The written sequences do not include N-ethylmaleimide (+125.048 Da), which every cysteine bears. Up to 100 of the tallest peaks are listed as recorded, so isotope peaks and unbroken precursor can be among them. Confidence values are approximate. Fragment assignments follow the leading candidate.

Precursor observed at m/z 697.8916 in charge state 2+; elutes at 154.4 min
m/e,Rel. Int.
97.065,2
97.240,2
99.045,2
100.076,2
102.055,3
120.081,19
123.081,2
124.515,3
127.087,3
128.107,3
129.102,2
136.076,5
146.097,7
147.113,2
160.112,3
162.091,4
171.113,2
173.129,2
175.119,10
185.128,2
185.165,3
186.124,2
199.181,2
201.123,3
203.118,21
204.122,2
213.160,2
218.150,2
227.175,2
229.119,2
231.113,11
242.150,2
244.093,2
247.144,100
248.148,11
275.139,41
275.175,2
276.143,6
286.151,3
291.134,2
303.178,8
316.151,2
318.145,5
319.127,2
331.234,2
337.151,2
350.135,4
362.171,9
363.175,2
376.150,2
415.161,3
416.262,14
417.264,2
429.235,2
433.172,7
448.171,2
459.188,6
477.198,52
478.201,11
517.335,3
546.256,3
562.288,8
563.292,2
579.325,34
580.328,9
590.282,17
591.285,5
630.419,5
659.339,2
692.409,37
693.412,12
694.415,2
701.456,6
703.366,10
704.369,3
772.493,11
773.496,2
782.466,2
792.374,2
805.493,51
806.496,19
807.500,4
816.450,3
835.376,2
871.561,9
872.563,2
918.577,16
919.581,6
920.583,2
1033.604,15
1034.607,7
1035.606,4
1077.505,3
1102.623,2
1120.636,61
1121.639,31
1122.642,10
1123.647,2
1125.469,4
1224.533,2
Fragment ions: 175.119 y1 +R, 303.178 y2 +Q, 416.262 y3 +I, 579.325 y4 +Y, 692.409 y5 +L, 805.493 y6 +L, 918.577 y7 +I, 1033.604 y8 +D, 1120.636 y9 +S, 275.139 b2 +(+26.02)-TF, 362.171 b3 +S, 477.198 b4 +D, 590.282 b5 +I, 703.366 b6 +L, 816.450 b7 +L, 286.151 y2-NH3, 1102.623 y9-H2O, 459.188 b4-H2O, 100.076 a1, 247.144 a2, 562.288 a5, 199.181 internal IL-CO, 201.123 internal DI-CO, 227.175 internal IL, 229.119 internal DI, 242.150 internal IQ, 316.151 internal SDI, 350.135 internal FSD, 429.235 internal SDIL, 120.081 imm. F, 136.076 imm. Y, 248.148 a2 M+1, 276.143 b2 M+1, 363.175 b3 M+1, 417.264 y3 M+1, 478.201 b4 M+1, 563.292 a5 M+1, 580.328 y4 M+1, 591.285 b5 M+1, 693.412 y5 M+1, 694.415 y5 M+2, 704.369 b6 M+1, 806.496 y6 M+1, 807.500 y6 M+2, 919.581 y7 M+1, 920.583 y7 M+2, 1034.607 y8 M+1, 1035.606 y8 M+2, 1121.639 y9 M+1, 1122.642 y9 M+2, 1123.647 y9 M+3
Rank 1: (+26.02)-TFSDILLYIQR
Posterior probability: 85%
Also possible: none
Modified residues: an acetaldehyde adduct on the N-terminus; Cleavages seen: 9 of 10; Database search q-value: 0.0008; Observed mass: 1393.769 Da; Stretches of unproven order: T1-F2

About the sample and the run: The material is from Drosophila melanogaster. The sample: strain: S2R+; material: cells; silac mix: Hakai knockdown (heavy) vs lacZ control knockdown (light), forward. Protease for the digest: trypsin. How were the spectra acquired? On Q Exactive Plus, using HCD.